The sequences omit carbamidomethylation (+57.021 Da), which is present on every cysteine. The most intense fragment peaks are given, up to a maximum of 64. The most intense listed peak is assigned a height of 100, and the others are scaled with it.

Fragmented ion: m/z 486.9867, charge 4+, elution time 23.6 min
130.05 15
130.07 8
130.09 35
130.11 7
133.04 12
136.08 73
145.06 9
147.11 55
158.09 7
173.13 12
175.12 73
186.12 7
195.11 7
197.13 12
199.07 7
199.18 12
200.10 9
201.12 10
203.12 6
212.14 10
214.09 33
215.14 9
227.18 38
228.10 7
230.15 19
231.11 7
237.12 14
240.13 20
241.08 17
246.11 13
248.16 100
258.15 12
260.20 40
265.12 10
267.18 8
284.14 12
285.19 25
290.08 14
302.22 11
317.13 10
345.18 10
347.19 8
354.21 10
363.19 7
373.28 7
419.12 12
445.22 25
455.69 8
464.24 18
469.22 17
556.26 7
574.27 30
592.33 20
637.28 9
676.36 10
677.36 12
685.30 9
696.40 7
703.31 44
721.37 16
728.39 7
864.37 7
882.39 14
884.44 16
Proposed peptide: KGVCEEISGTYEKTDTK - 99%
Chemical formula: C81H133N21O32S | Calculated mass: 1943.9146 Da | Backbone bonds with an ion: 12 of 16 | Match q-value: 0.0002 | Residues the ladder does not order: K1-G2, I7-T10
Peak annotations: 147.11 is y1 +K; 248.16 is y2 +T; 363.19 is y3 +D; 464.24 is y4 +T; 592.33 is y5 +K; 721.37 is y6 +E; 884.44 is y7 +Y; 186.12 is b2 +KG; 285.19 is b3 +V; 445.22 is b4 +C; 574.27 is b5 +E; 703.31 is b6 +E; 130.09 is y1-NH3; 230.15 is y2-H2O; 345.18 is y3-H2O; 267.18 is b3-H2O; 556.26 is b5-H2O; 685.30 is b6-H2O; 145.06 is int. SG; 173.13 is int. IS-CO; 201.12 is int. IS; 228.10 is int. SGT-H2O; 237.12 is int. TY-CO; 240.13 is int. EK-H2O; 246.11 is int. SGT; 258.15 is int. EK; 265.12 is int. TY; 290.08 is int. CE; 317.13 is int. GVC; 419.12 is int. CEE; 133.04 is C(cam) immonium; 136.08 is Y immonium

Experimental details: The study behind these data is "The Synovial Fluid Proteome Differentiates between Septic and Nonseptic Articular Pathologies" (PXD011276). Organism(s): Equus caballus. Sample conditions: material: synovial fluid; health: osteoarthritis; extract: ProteoMiner low-abundance protein enrichment, on-bead tryptic digest. Protease: trypsin. The experiment used Q Exactive as its mass spectrometer.